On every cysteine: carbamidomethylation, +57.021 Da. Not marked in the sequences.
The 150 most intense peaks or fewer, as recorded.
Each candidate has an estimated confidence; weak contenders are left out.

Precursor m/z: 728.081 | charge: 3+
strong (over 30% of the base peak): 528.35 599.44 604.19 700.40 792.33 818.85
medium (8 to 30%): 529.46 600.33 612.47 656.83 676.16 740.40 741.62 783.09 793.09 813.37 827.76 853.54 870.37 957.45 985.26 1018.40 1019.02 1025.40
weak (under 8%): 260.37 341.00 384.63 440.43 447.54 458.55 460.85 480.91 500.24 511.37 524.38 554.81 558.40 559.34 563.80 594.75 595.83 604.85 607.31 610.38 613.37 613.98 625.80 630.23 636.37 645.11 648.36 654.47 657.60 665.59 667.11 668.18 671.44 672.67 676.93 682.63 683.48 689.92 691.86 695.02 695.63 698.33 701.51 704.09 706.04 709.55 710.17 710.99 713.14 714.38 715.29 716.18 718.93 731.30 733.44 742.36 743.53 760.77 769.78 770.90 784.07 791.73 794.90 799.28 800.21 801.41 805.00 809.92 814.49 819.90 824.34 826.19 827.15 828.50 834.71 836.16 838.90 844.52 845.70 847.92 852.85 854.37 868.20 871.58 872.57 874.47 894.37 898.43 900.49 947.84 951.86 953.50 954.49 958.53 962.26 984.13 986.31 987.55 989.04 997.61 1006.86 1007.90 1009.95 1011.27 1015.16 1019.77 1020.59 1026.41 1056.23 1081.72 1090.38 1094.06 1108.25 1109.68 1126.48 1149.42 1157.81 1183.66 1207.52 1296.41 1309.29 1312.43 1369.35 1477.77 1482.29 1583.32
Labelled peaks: {"528.35": "y5", "599.44": "y6 +A", "700.40": "y7 +T", "813.37": "y8 +I", "870.37": "y9 +G", "957.45": "y10 +S", "665.59": "y14 2+", "740.40": "b7", "853.54": "b8 +I", "954.49": "b9 +T", "1025.40": "b10 +A", "1126.48": "b11 +T", "741.62": "b15 2+", "792.33": "b16 2+ +T", "827.76": "b17 2+ +A", "1018.40": "b21 2+", "604.19": "b12-H2O 2+", "818.85": "b17-H2O 2+", "529.46": "y5 isotope", "600.33": "y6 isotope", "701.51": "y7 isotope", "814.49": "y8 isotope", "854.37": "b8 isotope", "958.53": "y10 isotope", "1026.41": "b10 isotope"}
Suggested sequence: AVVNENIITATVSGITAPNGIK, probability 90%
PTMs: none | Formula: C95H164N26O32 | Theoretical neutral mass: 2181.2005 Da | Backbone bonds with an ion: 12 of 21 | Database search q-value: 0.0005 | Taxon: Acetobacterium wieringae | Precursor neutral mass: 2181.221 Da | Residues the ladder does not order: A1-I7, P18-I21

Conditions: The study's record names Acetobacterium wieringae and Anaerotignum neopropionicum DSM 3847. Conditions of this sample: strain: Acetobacterium wieringae strain JM + Anaerotignum neopropionicum DSM 3847; material: cell pellet; treatment: carbon monoxide with 20 mM acetate; medium: basal medium with 1 mM formate, 0.1 g/L yeast extract, 20 mM acetate, CO/N2/CO2 (50:30:20) headspace; time: day 15; extract: SDS lysate, in-gel trypsin digest; fraction: gel slice 3. The protein sample was treated with trypsin for digestion. The instrument was LTQ Orbitrap, and the fragmentation method was CID. Fragment masses are of low resolution, good to about 0.5 m/z.